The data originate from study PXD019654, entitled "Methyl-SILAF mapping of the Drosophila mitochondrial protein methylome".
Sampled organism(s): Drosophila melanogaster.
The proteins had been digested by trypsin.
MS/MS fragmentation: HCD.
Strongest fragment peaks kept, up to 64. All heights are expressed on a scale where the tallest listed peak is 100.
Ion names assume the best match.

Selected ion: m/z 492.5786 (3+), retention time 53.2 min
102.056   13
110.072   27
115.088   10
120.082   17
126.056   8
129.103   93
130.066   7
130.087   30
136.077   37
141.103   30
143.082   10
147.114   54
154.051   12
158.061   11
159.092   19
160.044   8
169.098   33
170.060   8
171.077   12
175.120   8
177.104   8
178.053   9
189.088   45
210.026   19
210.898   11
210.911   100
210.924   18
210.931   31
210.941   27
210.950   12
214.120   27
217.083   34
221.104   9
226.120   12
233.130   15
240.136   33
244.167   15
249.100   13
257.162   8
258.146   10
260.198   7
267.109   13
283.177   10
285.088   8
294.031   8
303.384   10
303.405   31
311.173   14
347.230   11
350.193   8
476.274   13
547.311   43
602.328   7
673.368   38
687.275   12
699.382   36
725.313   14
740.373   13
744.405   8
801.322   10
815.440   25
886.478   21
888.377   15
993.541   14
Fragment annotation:
y1 +K: 147.114
y2 +L: 260.198
y3 +S: 347.230
y4 +E: 476.274
y5 +A: 547.311
y9: 993.541
b2 +SE: 217.083
b6: 687.275
b7 +N: 801.322
y1-H2O: 129.103
y1-NH3: 130.087
a2: 189.088
Imm-E: 102.056
Imm-H: 110.072
Imm-F: 120.082
Proposed peptide: SEEHGFNKAESLK
Probability correct: 99%
Close rivals: n/a
Molecular formula: C63H98N18O23
Monoisotopic mass: 1474.7052 Da
Share of listed intensity explained: 33%
Protein: ATP-dependent zinc metalloprotease YME1L (YME1L, F3YDF1)
Organism: Drosophila melanogaster